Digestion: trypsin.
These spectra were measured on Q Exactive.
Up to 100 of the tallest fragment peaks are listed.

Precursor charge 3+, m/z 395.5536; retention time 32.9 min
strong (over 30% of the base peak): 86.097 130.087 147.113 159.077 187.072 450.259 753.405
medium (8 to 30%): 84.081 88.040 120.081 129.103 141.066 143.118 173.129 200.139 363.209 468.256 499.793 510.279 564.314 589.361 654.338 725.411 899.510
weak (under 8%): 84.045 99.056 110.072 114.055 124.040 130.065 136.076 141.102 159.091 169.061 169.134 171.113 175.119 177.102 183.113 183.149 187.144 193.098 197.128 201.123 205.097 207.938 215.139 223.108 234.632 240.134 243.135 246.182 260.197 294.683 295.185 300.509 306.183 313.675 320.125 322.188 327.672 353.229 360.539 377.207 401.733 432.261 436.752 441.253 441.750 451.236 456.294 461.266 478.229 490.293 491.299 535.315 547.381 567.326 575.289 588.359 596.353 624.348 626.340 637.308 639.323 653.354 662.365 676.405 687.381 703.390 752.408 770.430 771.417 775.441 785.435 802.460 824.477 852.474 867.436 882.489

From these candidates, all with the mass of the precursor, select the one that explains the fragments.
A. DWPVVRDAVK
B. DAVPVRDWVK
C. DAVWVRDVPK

B fits best. The number of matched b and y ions is 6 for A, 11 for B and 6 for C.

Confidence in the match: high, 99%
Peak identities:
- 147.11: y1
- 246.18: y2
- 432.26: y3
- 703.39: y5
- 802.46: y6
- 401.73: y6^2
- 899.51: y7
- 450.26: y7^2
- 300.51: y7^3
- 499.79: y8^2
- 535.32: y9^2
- 187.07: b2
- 129.10: y1-H2O
- 130.09: y1-NH3
- 785.44: y6-NH3
- 882.49: y7-NH3
- 441.25: y7-H2O^2
- 441.75: y7-NH3^2
- 169.06: b2-H2O
- 88.04: a1
- 159.08: a2
- 143.12: internal AV-CO
- 169.13: internal VP-CO
- 171.11: internal AV
- 197.13: internal VP
- 353.23: internal PVR
- 468.26: internal PVRD
- 654.34: internal PVRDW
- 753.41: internal PVRDWV
- 84.08: immonium K-NH3
- 159.09: immonium W